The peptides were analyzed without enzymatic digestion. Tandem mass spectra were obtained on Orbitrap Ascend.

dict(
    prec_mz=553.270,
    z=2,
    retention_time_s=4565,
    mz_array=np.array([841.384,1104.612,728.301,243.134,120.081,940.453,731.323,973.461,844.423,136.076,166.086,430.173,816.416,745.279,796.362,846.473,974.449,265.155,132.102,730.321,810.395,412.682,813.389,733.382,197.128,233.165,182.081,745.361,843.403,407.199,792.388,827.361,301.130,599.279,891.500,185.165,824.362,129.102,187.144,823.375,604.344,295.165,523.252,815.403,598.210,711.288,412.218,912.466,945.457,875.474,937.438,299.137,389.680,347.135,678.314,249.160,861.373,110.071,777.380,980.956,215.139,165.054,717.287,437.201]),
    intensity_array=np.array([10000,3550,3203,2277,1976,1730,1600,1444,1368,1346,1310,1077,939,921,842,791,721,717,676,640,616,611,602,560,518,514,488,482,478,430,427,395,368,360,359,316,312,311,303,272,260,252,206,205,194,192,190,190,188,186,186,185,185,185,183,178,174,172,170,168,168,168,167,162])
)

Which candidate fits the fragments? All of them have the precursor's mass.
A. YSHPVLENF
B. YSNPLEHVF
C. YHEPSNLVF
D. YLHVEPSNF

C
Matched b and y ions per candidate: 2 for A, 4 for B, 7 for C and 2 for D.

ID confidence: very high
Explained peaks: {"immonium H": 110.071, "immonium F": 120.081, "immonium Y": 136.076, "y1": 166.086, "y2": 265.155, "internal PSN": 299.137, "b2": 301.130, "internal PSNL": 412.218, "b7-NH3++": 412.682, "b3": 430.173, "b6": 728.301, "a7": 813.389, "b7-H2O": 823.375, "b7-NH3": 824.362, "b7": 841.384, "b8": 940.453}